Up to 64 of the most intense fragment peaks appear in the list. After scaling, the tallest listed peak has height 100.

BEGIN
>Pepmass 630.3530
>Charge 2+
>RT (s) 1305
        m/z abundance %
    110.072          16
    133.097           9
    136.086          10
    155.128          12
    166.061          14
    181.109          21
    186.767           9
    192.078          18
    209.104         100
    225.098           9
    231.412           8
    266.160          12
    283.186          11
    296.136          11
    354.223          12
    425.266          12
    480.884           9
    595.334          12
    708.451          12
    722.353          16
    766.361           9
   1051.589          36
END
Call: AHSGAQGLLAAQK[Label:13C(6)15N(2)]
Conf.: confident, 99%
Mods: a heavy SILAC label on K13
Molecular formula: C47[13C]6H90N16[15N]2O17
Calculated mass: 1258.6873 Da
Intensity explained: 74%
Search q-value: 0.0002
Protein match: Tyrosine--tRNA ligase, mitochondrial (YARS2, Q9Y2Z4)
Location: 31-43
Fragment matches: 209.104 [b2], 1051.589 [y11], 181.109 [a2], 110.072 [imm(H)], 722.353 [b8], 708.451 [y7], 354.223 [y3], 266.160 [y2-NH3], 155.128 [y1], 425.266 [y4], 296.136 [b3], 283.186 [y2], 225.098 [int(HS)]

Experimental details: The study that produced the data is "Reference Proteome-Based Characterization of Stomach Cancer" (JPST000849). Sample from Homo sapiens. Experimental condition: strain: SNU-16; material: cells; health: stomach cancer; fraction: fraction 6. Digestion: trypsin. Acquisition details: instrument Q Exactive, fragmentation HCD.